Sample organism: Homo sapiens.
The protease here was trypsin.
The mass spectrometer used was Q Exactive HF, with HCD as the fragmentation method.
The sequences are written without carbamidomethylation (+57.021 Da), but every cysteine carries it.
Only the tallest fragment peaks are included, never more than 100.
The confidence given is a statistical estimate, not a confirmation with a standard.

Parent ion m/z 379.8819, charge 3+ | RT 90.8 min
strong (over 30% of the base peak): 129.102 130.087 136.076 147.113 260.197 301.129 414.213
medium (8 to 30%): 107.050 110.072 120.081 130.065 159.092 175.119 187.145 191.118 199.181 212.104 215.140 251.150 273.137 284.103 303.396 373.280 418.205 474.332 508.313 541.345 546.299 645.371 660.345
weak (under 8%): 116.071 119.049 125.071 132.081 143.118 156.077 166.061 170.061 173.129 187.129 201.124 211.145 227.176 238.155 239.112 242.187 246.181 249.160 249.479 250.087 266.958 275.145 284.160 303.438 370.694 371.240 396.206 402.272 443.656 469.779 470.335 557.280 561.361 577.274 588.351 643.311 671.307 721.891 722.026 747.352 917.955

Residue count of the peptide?
It contains 9 residues.

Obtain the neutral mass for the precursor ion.
Evaluating 3 × (m/z − 1.00728) gives 1136.624 Da.

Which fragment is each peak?
147.113 is y1 | 260.197 is y2 | 373.280 is y3 | 187.145 is y3++ | 474.332 is y4 | 561.361 is y5 | 301.129 is b2 | 414.213 is b3 | 577.274 is b4 | 129.102 is y1-H2O | 130.087 is y1-NH3 | 242.187 is y2-H2O | 396.206 is b3-H2O | 747.352 is b6-H2O | 273.137 is a2 | 199.181 is IL-CO internal | 215.140 is TI internal | 227.176 is IL internal | 251.150 is HL internal | 110.072 is immonium H | 136.076 is immonium Y

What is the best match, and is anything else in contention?
1. YHLYSTILK 99%